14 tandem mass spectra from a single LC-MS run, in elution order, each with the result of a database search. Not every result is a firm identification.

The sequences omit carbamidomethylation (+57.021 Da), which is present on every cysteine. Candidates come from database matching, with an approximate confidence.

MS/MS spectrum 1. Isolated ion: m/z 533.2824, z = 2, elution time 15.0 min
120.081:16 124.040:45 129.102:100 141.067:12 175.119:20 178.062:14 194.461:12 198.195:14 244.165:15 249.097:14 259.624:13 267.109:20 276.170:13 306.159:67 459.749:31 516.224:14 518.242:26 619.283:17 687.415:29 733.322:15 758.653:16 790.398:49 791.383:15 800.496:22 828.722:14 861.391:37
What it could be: no reliable match

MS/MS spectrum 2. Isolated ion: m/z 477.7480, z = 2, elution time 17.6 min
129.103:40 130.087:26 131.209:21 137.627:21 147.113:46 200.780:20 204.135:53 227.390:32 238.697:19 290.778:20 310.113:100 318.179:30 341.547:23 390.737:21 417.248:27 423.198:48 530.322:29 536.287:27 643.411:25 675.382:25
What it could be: no reliable match

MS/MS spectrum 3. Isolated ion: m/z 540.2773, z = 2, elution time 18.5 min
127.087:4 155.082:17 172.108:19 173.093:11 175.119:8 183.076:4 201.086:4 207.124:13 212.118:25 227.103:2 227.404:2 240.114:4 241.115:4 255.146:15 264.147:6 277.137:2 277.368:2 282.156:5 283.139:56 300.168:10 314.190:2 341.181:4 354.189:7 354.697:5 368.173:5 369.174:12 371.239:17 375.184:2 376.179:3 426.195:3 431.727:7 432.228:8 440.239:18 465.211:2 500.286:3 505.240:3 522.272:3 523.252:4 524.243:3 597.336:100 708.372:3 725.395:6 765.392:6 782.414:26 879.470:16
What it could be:
1) EAPGQPEPVR 0.99
Assignments: 175.119 is y1, 371.239 is y3, 500.286 is y4, 597.336 is y5, 725.395 is y6, 782.414 is y7, 879.470 is y8, 440.239 is y8^2, 201.086 is b2, 708.372 is y6-NH3, 765.392 is y7-NH3, 431.727 is y8-NH3^2, 183.076 is b2-H2O, 465.211 is b5-H2O, 173.093 is a2, 127.087 is internal-PG-CO, 155.082 is internal-PG, 227.103 is internal-PE, 283.139 is internal-PGQ

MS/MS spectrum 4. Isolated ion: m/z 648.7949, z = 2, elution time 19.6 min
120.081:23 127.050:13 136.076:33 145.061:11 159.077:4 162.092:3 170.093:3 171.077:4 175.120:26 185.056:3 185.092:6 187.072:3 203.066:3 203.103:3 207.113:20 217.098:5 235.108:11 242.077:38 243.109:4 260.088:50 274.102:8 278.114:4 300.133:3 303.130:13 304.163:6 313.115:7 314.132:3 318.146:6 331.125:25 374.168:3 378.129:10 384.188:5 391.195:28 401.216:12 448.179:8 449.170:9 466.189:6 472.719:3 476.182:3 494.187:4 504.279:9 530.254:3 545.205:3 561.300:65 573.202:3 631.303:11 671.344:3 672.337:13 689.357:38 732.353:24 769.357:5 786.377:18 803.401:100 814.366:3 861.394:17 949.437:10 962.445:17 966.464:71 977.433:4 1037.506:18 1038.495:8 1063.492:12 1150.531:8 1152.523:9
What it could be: unknown

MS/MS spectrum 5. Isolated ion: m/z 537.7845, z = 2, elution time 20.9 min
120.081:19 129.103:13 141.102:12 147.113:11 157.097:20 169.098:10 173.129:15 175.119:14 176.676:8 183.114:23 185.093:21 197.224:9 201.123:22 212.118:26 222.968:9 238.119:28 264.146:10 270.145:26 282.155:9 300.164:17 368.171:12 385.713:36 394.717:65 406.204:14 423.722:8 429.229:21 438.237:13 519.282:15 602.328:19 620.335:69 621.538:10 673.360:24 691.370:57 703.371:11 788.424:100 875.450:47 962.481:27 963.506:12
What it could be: unassigned

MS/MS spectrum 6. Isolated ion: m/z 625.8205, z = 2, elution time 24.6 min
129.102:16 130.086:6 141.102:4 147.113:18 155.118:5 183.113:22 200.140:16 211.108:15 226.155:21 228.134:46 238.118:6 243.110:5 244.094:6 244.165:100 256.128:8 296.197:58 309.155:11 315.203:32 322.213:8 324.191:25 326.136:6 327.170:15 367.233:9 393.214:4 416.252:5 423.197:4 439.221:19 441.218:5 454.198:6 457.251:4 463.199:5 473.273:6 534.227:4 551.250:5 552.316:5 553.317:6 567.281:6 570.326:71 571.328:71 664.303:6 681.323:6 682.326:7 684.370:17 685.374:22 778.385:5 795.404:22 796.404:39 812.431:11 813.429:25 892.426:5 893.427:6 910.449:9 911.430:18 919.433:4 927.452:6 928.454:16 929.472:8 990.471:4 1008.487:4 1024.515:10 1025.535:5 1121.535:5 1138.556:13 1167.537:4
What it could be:
1) FLPNPHWDPK 0.80
Assignments: 147.113 is y1, 244.165 is y2, 682.326 is y5, 893.427 is y7, 990.471 is y8, 129.102 is y1-H2O, 130.086 is y1-NH3, 226.155 is y2-H2O

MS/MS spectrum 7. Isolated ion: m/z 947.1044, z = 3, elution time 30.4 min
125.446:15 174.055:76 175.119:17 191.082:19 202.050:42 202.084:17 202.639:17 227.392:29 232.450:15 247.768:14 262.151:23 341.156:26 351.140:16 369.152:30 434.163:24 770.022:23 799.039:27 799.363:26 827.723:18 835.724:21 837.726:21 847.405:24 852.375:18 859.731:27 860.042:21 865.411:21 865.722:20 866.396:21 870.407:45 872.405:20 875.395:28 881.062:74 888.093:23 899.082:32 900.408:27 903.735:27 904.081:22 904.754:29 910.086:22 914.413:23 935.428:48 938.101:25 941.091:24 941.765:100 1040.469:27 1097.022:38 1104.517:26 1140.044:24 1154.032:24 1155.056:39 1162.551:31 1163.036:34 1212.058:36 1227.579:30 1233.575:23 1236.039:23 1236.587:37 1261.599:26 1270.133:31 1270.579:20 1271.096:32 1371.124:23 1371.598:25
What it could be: not identified

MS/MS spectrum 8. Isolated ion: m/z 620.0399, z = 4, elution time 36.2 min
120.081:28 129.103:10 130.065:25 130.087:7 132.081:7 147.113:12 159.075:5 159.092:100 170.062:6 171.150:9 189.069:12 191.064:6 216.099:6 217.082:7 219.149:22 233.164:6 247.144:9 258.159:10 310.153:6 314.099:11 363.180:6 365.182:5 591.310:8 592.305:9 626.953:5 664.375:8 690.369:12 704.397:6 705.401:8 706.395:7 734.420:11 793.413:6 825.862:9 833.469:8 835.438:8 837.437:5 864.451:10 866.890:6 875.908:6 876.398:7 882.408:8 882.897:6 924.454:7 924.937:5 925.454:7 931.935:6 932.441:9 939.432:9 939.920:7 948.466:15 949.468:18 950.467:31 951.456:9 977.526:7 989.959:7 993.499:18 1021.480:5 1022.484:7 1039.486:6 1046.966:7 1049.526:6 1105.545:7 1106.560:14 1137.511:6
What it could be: unassigned

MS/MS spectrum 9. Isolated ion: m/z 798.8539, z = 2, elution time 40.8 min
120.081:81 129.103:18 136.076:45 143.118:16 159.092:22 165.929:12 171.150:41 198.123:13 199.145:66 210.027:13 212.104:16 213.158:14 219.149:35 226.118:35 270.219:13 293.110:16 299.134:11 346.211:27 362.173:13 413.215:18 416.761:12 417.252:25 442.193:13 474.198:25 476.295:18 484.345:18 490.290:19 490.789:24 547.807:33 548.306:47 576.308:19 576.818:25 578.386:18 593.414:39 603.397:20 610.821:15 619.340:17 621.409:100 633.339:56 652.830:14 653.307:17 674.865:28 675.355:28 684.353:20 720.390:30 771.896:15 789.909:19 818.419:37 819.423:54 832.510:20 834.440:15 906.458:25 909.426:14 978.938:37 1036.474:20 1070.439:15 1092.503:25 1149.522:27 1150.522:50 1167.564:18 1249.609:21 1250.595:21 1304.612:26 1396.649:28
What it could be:
1) YEPDEENPMLGFR 0.40
Assignments: 720.390 is y6, 834.440 is y7, 1092.503 is y9, 1304.612 is y11, 293.110 is b2, 362.173 is a3, 120.081 is imm. F, 136.076 is imm. Y

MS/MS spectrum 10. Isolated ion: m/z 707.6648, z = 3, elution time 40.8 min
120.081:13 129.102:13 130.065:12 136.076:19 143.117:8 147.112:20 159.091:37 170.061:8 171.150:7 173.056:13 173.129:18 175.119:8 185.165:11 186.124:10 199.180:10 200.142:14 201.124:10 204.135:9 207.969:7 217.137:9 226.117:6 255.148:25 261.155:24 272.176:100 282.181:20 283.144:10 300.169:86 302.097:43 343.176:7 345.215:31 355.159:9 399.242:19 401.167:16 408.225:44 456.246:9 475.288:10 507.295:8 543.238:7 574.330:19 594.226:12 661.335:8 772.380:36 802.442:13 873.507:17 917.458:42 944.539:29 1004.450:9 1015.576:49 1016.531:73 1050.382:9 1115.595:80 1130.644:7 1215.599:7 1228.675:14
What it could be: unassigned
Several fragments fit a peptide of similar m/z: WLVVDEVTQPTK (2+, m/z 707.88): 147.112 is y1, 300.169 is b2, 345.215 is y3, 399.242 is b3, 917.458 is y8, 1016.531 is y9, 1115.595 is y10, 1228.675 is y11

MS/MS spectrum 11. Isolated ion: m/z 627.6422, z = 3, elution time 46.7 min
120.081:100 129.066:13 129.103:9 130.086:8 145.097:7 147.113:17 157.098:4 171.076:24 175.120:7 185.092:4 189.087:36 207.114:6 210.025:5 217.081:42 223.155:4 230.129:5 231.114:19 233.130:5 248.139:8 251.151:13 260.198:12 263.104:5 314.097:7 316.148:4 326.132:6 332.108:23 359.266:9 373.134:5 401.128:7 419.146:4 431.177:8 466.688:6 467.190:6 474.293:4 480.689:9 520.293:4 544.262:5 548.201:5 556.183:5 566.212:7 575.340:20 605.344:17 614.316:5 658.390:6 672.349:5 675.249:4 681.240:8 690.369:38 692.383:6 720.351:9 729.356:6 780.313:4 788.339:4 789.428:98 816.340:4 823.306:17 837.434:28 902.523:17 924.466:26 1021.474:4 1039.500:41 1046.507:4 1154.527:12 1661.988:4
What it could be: no confident match

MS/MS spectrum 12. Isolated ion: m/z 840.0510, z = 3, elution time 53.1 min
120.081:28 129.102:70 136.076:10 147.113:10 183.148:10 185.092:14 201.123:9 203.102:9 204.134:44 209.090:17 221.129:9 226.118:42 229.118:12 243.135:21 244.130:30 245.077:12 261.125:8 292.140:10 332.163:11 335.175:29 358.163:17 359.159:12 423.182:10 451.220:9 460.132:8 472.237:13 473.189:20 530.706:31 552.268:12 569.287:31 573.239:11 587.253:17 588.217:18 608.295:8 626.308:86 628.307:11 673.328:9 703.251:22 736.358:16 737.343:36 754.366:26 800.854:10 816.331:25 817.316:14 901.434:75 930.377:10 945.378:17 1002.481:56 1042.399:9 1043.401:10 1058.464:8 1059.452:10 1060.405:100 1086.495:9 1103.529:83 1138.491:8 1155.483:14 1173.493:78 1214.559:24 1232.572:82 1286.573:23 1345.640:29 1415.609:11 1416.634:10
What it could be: not identified

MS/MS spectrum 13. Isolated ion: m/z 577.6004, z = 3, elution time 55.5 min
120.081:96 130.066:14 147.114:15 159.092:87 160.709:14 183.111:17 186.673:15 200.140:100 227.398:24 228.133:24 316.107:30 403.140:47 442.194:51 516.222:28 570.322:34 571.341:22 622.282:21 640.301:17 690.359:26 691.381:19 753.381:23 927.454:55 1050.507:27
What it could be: unidentified

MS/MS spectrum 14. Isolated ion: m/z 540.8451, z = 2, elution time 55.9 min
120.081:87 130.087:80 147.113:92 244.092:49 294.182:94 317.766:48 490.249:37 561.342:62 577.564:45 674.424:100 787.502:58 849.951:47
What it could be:
1) LVAVKYIFK 0.45
Assignments: 147.113 is y1, 294.182 is y2, 674.424 is b6, 787.502 is b7, 130.087 is y1-NH3, 120.081 is imm. F

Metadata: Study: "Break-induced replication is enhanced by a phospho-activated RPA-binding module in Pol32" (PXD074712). The study's record names Escherichia coli and Saccharomyces cerevisiae. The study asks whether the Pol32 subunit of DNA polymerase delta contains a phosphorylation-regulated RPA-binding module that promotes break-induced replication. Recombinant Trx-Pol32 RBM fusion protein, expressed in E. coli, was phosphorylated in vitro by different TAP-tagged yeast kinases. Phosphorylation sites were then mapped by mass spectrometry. For digestion, trypsin was used. Instrument and fragmentation method: Orbitrap Exploris 480, HCD.